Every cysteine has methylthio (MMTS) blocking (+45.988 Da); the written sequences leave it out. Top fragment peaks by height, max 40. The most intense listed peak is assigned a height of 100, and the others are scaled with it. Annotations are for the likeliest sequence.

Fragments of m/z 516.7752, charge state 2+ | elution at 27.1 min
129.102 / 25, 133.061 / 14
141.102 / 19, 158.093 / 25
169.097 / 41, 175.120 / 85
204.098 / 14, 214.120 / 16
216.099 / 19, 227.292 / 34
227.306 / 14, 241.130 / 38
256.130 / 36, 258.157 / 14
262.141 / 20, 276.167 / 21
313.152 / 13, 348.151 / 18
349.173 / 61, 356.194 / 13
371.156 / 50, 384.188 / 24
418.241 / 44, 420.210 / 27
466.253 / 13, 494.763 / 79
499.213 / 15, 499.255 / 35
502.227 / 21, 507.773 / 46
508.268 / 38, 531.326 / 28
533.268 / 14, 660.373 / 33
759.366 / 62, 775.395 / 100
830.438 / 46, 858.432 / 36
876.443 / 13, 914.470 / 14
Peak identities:
175.12 y1
418.24 y4
531.33 y5
660.37 y6
775.40 y7
466.25 y8(2+)
258.16 b2
502.23 b4
759.37 b7
858.43 b8
158.09 y1-NH3
914.47 y8-NH3
241.13 b2-NH3
830.44 a8
507.77 precursor-H2O(2+)
508.27 precursor-NH3(2+)
Call: TRDEISGVR (99%)
Mods: none
Molecular formula: C41H73N15O16
Bond coverage: 7 of 8
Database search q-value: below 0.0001
Observed mass: 1031.536 Da
Stretches of unproven order: S6-G7

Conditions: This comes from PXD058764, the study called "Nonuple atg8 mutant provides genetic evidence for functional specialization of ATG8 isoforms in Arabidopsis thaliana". Sample origin: Arabidopsis thaliana. Sample conditions: strain: Col-0; material: seedlings, 7-day-old; extract: streptavidin pull-down of biotinylated proteins, on-bead trypsin digest. Proteins were subjected to digestion with trypsin. Run on Orbitrap Exploris 480, fragmented with HCD.